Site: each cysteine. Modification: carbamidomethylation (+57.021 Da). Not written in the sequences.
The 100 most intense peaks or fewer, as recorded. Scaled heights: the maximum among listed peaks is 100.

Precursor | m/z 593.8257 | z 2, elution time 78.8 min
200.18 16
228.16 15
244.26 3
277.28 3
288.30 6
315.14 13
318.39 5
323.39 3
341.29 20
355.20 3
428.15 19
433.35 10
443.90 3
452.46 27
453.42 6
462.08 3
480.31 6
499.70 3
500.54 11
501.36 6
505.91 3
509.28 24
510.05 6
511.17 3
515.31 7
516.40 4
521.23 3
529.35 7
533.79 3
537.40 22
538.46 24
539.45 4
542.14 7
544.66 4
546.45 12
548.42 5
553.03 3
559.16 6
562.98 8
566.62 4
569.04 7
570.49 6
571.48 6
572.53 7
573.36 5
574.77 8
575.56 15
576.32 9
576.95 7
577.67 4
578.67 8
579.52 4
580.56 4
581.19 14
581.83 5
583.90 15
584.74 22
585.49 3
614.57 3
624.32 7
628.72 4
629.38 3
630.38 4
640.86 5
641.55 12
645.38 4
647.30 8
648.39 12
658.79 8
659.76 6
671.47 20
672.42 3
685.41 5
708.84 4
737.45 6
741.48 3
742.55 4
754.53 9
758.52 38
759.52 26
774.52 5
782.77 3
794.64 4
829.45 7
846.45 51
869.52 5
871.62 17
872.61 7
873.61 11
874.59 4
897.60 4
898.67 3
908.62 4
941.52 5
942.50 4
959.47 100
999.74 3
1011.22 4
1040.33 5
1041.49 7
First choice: NIISNVLDGNK
Certainty: very high, 99%
Molecular formula: C50H87N15O18
Theoretical neutral mass: 1185.6354 Da
Error: +1.3 ppm
Share of listed intensity explained: 36%
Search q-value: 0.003
Protein match: Exosome complex protein LRP1 (LRP1, P38801)
Position in protein: 113-123
Organism: Saccharomyces cerevisiae
Neutral mass: 1185.637 Da
Fragment annotation:
  200.18 a2
  228.16 b2
  318.39 y3
  341.29 b3
  428.15 b4
  433.35 y4
  529.35 y5-NH3
  546.45 y5
  584.74 p-H2O++
  624.32 b6-NH3
  641.55 b6
  645.38 y6
  737.45 b7-NH3
  741.48 y7-H2O
  754.53 b7
  829.45 y8-NH3
  846.45 y8
  869.52 b8
  908.62 b9-H2O
  959.47 y9

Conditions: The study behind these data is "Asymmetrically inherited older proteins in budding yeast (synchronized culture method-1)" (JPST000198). Sample origin: Saccharomyces cerevisiae. Sample conditions: material: mother cells; treatment: alpha-factor synchronization; time: one cell cycle after G1 release; fraction: fraction 8. Proteins were digested with trypsin. Measured on LTQ Orbitrap. MS2 resolution: low (0.5 m/z tolerance).